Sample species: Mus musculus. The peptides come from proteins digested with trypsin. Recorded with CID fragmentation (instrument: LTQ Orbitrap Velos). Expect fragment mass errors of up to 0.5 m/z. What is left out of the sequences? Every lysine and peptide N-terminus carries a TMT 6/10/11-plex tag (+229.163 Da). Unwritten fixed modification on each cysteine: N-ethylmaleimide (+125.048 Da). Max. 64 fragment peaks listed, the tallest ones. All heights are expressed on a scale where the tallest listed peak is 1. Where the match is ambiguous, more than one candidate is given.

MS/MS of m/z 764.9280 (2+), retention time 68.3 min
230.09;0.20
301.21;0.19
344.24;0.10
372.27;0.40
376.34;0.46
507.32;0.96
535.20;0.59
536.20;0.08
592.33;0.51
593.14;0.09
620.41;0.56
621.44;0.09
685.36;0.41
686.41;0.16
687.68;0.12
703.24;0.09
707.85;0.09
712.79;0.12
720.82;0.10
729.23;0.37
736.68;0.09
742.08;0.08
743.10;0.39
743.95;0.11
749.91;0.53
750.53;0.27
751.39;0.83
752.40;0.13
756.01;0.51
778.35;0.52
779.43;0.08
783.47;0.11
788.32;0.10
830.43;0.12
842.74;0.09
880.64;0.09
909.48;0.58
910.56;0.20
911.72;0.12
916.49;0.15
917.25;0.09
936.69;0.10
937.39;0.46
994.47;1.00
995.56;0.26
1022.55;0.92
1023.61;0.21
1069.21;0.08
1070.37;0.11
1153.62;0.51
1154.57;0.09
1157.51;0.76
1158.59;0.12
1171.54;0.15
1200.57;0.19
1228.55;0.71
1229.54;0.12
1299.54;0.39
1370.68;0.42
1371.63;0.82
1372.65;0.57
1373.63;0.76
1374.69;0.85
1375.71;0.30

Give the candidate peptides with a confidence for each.
1. AAYGWMIMK [secure]

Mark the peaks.
376.34: y1 | 620.41: y3 | 751.39: y4 | 937.39: y5 | 994.47: y6 | 1157.51: y7 | 1228.55: y8 | 301.21: b1 | 372.27: b2 | 535.20: b3 | 592.33: b4 | 778.35: b5 | 909.48: b6 | 1022.55: b7 | 1153.62: b8 | 344.24: a2 | 507.32: y2 or a3 | 756.01: prec-18^2 | 536.20: b3 isotope | 593.14: b4 isotope | 621.44: y3 isotope | 752.40: y4 isotope | 779.43: b5 isotope | 910.56: b6 isotope | 995.56: y6 isotope | 1023.61: b7 isotope | 1154.57: b8 isotope | 1158.59: y7 isotope | 1229.54: y8 isotope

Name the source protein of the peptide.
Probable phospholipid-transporting ATPase IIB (Atp9b, P98195), residues 432 to 440.